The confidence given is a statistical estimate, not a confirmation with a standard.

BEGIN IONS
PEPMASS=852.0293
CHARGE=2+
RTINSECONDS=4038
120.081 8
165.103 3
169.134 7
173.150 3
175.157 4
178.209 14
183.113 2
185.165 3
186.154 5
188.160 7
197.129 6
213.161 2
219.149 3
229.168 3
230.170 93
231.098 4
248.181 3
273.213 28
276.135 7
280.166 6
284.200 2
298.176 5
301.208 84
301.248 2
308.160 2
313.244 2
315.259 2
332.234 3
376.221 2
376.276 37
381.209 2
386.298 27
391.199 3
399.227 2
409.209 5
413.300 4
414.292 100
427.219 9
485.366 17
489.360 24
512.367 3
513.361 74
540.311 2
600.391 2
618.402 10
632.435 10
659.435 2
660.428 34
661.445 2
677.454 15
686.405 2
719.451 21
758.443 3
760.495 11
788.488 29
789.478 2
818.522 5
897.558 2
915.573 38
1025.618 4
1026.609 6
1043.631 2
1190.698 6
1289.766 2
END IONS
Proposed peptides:
* [+229.1629]-ALVFQPVTELK[+229.1629] - secure
PTMs: a TMT 6/10/11-plex tag on the N-terminus and a TMT 6/10/11-plex tag on K11
Chemical formula: C75[13C]8H137N15[15N]2O20
Calculated monoisotopic mass: 1702.0435 Da
Precursor error: +0.3 ppm
Backbone bonds with an ion: 10 of 10
Taxon: Mus musculus
Residues the ladder does not order: none
Fragment assignments: 414.292 b2 | 230.170 intact tag | 301.208 b1 | 513.361 b3 | 915.573 y6 | 376.276 y1 | 660.428 b4 | 788.488 b5 | 273.213 a1 | 386.298 a2 | 489.360 y2 | 719.451 y4 | 485.366 a3 | 760.495 a5 | 632.435 a4 | 618.402 y3 | 427.219 internal-PVTE | 120.081 Imm-F | 276.135 internal-FQ | 169.134 internal-PV-CO | 280.166 internal-PVT-H2O | 1026.609 y7-NH3 | 1190.698 y8 | 197.129 internal-PV | 298.176 internal-PVT | 818.522 y5 | 231.098 internal-TE | 1025.618 y7-H2O | 185.165 internal-LV-CO | 600.391 y3-H2O | 1043.631 y7 | 1289.766 y9 | 213.161 internal-LV | 897.558 y6-H2O

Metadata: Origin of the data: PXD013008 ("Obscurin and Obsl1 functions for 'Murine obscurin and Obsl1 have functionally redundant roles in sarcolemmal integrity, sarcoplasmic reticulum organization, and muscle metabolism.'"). Sample source (organism): Mus musculus. Experimental condition: run type: fraction series; material: soleus muscle. Protein digestion was performed with trypsin. Spectra were acquired by HCD fragmentation; the instrument was LTQ Orbitrap Elite.